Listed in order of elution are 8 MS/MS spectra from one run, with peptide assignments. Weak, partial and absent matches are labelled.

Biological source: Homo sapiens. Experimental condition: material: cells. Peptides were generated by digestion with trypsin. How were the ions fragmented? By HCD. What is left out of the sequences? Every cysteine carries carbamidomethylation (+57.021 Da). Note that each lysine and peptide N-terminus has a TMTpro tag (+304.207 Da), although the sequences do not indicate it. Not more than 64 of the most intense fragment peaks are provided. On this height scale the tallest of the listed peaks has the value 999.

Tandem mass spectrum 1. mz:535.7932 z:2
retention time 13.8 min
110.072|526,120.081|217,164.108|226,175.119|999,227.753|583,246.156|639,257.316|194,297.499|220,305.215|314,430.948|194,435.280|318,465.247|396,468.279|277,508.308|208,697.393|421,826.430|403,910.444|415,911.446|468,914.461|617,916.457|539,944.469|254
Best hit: unassigned
Precursor neutral mass: 1069.572 Da

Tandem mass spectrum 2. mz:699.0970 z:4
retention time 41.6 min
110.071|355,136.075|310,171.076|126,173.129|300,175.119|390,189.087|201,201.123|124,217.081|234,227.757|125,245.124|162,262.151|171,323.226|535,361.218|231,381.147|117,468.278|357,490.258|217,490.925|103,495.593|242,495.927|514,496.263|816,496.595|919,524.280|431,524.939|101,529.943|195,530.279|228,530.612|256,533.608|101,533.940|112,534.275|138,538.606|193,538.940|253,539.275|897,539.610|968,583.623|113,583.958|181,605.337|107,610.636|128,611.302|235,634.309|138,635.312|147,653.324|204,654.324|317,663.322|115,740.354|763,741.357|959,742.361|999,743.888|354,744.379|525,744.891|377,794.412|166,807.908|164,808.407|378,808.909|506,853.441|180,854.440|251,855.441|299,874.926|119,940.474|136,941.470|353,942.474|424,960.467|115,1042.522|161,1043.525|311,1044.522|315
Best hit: unassigned
Precursor neutral mass: 2792.359 Da

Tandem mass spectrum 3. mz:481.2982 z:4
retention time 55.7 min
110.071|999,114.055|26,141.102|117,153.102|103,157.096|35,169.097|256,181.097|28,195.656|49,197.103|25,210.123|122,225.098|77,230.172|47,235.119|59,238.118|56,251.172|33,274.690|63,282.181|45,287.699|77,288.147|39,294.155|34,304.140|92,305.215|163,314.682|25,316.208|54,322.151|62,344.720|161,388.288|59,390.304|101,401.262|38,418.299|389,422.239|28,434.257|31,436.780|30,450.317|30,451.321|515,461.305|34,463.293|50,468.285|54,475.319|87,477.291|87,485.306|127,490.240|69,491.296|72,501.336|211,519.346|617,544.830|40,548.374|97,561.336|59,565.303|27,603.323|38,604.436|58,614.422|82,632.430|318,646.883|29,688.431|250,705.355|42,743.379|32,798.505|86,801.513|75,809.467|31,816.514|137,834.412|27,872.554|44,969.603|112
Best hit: unassigned
Precursor neutral mass: 1921.164 Da

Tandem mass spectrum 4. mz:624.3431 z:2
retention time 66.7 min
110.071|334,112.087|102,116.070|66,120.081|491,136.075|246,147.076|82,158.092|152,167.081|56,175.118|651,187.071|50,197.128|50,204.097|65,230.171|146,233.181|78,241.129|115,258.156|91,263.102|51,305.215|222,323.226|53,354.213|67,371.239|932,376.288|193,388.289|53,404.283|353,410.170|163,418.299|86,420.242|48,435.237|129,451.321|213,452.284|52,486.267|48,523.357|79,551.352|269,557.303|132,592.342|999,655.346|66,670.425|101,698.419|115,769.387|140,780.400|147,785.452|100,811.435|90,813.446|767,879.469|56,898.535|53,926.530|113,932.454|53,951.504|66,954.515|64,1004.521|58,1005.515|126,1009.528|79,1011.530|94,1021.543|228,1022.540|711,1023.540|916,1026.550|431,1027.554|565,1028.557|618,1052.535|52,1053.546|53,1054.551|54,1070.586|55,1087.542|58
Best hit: VFFDLM[Oxidation]R
Est. probability: 0.75
Could also be: none of these - 0.25
Precursor neutral mass: 1246.672 Da
Assigned peaks:
prec-CH4SO++	592.34
y(3)-CH4SO	371.24
b(4)	813.45
y(1)	175.12
imm(F)	120.08
b(1)	404.28
b(2)	551.35
intact tag	305.22
a(1)	376.29
int. FFD	410.17
y(1)-NH3	158.09
y(6)-CH4SO	780.40
y(3)	435.24
b(3)	698.42
b(5)	926.53
imm(R-NH3)	112.09
a(3)	670.43
a(4)	785.45
y(2)-CH4SO	258.16
a(2)	523.36
a(5)	898.54
y(4)-CH4SO	486.27

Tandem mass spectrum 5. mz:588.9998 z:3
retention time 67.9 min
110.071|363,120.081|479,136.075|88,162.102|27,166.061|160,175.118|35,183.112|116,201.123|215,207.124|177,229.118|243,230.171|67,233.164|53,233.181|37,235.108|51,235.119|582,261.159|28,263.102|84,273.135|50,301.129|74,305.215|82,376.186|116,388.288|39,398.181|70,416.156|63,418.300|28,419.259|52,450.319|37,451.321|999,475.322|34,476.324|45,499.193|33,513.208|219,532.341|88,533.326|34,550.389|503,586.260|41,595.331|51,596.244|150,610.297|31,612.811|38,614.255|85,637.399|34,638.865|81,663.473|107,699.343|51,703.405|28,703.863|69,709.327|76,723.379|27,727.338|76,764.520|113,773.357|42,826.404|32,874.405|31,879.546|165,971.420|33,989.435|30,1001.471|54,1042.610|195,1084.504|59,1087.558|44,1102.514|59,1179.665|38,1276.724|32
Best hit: unknown
Precursor neutral mass: 1763.978 Da

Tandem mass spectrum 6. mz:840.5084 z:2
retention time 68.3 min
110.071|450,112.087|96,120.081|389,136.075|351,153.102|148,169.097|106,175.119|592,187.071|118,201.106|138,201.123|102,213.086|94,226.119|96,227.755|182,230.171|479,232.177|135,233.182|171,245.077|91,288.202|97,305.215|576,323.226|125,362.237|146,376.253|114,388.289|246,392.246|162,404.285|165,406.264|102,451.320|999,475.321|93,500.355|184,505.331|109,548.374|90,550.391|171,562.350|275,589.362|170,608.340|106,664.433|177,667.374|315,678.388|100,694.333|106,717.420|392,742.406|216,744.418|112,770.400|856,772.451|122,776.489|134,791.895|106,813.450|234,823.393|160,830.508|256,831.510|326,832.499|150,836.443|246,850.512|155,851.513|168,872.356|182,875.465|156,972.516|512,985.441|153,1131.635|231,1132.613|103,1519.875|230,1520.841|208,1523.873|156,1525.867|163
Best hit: GLNQIWNVK
Est. probability: 0.95
Monoisotopic mass: 1679.0016 Da
Intensity explained: 27%
Backbone bonds with an ion: 8 of 8
Precursor neutral mass: 1679.002 Da
Order not shown by the fragments: none
Assigned peaks:
y(1)	451.32
intact tag	305.22
b(4)	717.42
prec-H2O++	831.51
b(5)	830.51
y(3)	664.43
y(2)	550.39
b(3)	589.36
y(4) 13C	851.51
y(4)	850.51
y(4)-H2O	832.50
b(1)	362.24
b(2)	475.32

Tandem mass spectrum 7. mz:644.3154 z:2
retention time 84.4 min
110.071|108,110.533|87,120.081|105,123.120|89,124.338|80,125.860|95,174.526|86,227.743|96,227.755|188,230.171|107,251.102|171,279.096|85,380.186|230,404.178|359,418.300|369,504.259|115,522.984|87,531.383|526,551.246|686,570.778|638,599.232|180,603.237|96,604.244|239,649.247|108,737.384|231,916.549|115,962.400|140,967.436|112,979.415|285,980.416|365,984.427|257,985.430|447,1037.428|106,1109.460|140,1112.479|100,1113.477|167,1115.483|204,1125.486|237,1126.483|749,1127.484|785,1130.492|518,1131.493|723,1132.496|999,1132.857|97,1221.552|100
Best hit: no reliable match
Precursor neutral mass: 1286.616 Da

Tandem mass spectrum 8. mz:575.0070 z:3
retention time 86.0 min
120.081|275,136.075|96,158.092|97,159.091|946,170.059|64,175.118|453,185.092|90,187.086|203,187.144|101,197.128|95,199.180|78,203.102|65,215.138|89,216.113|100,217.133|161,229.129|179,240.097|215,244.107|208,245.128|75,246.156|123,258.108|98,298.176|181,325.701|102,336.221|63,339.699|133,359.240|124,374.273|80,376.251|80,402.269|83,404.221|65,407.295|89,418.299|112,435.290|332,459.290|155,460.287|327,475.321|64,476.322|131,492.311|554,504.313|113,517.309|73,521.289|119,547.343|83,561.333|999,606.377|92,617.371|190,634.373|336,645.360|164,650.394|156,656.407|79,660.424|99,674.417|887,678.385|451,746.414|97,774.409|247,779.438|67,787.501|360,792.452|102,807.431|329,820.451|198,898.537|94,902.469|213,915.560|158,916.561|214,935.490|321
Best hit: no peptide assigned
Precursor neutral mass: 1721.999 Da